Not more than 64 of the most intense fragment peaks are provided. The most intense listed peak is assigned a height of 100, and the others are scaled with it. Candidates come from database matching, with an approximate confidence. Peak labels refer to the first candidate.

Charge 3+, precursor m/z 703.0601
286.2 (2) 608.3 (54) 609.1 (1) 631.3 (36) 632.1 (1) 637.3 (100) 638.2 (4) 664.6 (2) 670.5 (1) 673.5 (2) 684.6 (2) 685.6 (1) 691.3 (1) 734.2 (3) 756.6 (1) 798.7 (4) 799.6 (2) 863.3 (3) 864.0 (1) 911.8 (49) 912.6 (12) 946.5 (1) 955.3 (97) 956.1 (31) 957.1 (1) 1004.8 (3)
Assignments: b3 at 286.2, y17^3 at 608.3, y18^3 at 637.3, y13^2 at 684.6, y14^2 at 734.2, y15^2 at 798.7, y16^2 at 863.3, y17^2 at 911.8, y18^2 at 955.3, y19^2 at 1004.8
Ranked matches:
#1 VVSPEEVNVGDIIVVKPGEK 90%
Modifications: none | Matched intensity: 76% | Backbone bonds with an ion: 7 of 19 | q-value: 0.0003 | Observed mass: 2106.158 Da | Stretches of unproven order: N8-K20

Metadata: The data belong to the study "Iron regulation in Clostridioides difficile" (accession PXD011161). The sample was sourced from Clostridioides difficile 050-P50-2011. Sample conditions: material: cells (cytoplasmic proteome); genotype: wild type; treatment: low iron; dose: 0.2 µM iron; time: exponential growth phase; medium: Clostridium difficile minimal medium (CDMM). Peptides were generated by digestion with trypsin. Tandem mass spectra were obtained on LTQ Orbitrap Elite by means of CID fragmentation. Fragment masses are of low resolution, good to about 0.5 m/z.